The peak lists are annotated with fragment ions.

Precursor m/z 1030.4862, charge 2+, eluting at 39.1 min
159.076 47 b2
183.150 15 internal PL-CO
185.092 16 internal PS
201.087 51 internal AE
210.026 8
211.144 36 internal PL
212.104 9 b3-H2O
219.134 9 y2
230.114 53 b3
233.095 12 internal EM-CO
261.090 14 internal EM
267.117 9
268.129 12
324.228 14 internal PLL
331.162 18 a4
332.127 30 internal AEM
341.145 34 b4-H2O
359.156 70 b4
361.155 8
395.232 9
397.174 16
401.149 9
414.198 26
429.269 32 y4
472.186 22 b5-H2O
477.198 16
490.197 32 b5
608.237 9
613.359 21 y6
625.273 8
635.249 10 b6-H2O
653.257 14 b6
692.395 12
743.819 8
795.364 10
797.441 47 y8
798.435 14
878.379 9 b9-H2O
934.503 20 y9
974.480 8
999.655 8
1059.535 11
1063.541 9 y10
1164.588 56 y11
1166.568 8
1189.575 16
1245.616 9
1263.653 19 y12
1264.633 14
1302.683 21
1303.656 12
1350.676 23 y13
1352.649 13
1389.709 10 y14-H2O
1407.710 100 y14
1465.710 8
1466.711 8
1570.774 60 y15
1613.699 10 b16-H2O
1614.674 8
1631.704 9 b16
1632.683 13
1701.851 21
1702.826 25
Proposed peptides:
1) SAAEMYGSVTEHPSPSPLLS	0.99
Chemical formula: C89H138N22O32S
Calculated monoisotopic mass: 2058.9568 Da
Precursor error: +0.5 ppm
Cleavages seen: 14 of 19
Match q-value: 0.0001
Protein: Heterogeneous nuclear ribonucleoproteins C1/C2 (HNRNPC, P07910)
Position in protein: 100-119
Taxon: Homo sapiens
Peptide ends: one end was not made by the enzyme
Stretches of unproven order: S1-A2, P13-S14, P15-S16, P17-L18, L19-S20

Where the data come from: Sample origin: Homo sapiens. Protein digestion was performed with trypsin.